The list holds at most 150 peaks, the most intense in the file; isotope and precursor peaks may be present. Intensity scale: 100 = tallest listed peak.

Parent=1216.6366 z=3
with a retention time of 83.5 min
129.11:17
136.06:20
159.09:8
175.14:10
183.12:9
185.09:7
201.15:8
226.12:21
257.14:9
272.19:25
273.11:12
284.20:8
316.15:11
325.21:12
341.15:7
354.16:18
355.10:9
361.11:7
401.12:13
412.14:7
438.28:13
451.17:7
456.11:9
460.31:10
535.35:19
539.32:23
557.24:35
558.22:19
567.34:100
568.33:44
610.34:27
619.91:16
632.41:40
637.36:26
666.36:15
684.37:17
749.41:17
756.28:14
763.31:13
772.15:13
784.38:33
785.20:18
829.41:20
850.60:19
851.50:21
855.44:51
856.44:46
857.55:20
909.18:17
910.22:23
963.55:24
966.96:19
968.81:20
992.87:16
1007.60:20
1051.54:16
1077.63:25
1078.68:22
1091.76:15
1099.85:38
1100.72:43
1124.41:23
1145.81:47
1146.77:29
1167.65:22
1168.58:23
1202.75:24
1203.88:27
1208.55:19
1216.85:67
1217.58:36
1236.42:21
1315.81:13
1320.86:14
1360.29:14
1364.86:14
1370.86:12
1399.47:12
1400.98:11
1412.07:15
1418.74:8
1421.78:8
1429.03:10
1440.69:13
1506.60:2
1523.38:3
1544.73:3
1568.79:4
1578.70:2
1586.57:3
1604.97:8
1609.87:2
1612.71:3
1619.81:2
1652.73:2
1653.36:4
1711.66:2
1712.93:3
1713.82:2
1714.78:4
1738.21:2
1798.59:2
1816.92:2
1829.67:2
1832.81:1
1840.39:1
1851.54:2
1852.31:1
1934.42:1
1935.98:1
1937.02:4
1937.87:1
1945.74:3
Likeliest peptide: RLEDQAAAPSSGGLGSLTPSAAGSTSSLAGVGLLPPTPR picked at isotope +1 (toss-up)
Observed mass: 3646.888 Da (M+1 peak)
Ion assignments: {"175.14": "y(1)", "272.19": "y(2)", "567.34": "y(5)", "284.20": "y(5)²⁺", "850.60": "y(8)", "1077.63": "y(11)", "539.32": "y(11)²⁺", "1364.86": "y(14)", "1609.87": "y(17)", "1935.98": "y(21)", "968.81": "y(21)²⁺", "784.38": "b(7)", "855.44": "b(8)", "749.41": "b(16)²⁺", "1091.76": "b(24)²⁺", "1399.47": "b(31)²⁺", "1418.74": "b(32)-H2O²⁺", "129.11": "a(1)", "568.33": "y(5) M+1", "785.20": "b(7) M+1"}

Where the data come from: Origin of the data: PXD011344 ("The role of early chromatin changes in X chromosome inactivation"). The biological material was derived from Mus musculus. Sample details: strain: TX1072 female embryonic stem cell line or derived clone; material: embryonic stem cell nuclear extract; extract: anti-FLAG immunoprecipitation, on-bead digest. Digestion was done with trypsin. The mass spectrometer used was Orbitrap Fusion, with HCD as the fragmentation method. Fragment m/z values are accurate only to about 0.5.